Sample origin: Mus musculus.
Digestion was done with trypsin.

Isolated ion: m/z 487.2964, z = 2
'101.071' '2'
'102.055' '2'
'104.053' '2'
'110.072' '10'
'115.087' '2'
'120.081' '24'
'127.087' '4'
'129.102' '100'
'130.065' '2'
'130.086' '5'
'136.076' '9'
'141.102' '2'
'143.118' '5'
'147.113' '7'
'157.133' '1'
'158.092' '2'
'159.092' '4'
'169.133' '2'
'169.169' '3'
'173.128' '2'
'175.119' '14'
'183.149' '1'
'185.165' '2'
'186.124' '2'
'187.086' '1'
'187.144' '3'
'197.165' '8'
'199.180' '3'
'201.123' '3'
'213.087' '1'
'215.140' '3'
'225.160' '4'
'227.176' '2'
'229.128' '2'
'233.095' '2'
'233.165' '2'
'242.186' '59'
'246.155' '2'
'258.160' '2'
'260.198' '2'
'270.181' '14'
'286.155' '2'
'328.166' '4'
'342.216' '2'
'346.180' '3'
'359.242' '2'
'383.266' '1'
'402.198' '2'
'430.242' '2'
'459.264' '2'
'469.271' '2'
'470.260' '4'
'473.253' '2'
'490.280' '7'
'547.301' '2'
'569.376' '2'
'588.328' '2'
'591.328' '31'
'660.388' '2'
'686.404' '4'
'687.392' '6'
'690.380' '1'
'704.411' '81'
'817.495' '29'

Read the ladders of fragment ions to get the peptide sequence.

The precursor is at m/z 487.2964, its charge is 2+, and its neutral mass is 972.578 Da.

y series, C-terminal residue first, counted from water plus a proton (19.018):
y1 175.119: +156.101 = R
y2 246.155: +71.036 = A
y3 359.242: +113.087 = L/I
y4 490.280: +131.038 = M
y5 591.328: +101.048 = T
y6 704.411: +113.083 = L/I
y7 817.495: +113.084 = L/I
From the last y ion up to MH+: 156.09 = V with the terminal +57.02

Reading the b ions from the N-terminus, with a proton (1.007) as the start:
b2 270.181: +269.174 = a gap (could be L/I + R, in either order)
b3 383.266: +113.085 = L/I

The matched sequence, [Carbamidomethyl]-VLLTMIAR, has a theoretical mass of 972.579 Da. The mass differences alone cannot distinguish L from I.

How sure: 85%
Explained peaks: a1 129.102, y6 704.411, a2 242.186, y5 591.328, y7 817.495, y1 175.119, b2 270.181, y4 490.280, y6-NH3 687.392, y6-H2O 686.404, int. LTM-H2O 328.166, int. LT-CO 187.144, int. LT 215.140, int. LTM 346.180, int. LL-CO 199.180, y3 359.242, y2 246.155, int. LL 227.176, int. TM 233.095, imm M 104.053, y3-NH3 342.216, y2-NH3 229.128, y1-NH3 158.092, y4-NH3 473.253, int. LLTM 459.264, b3 383.266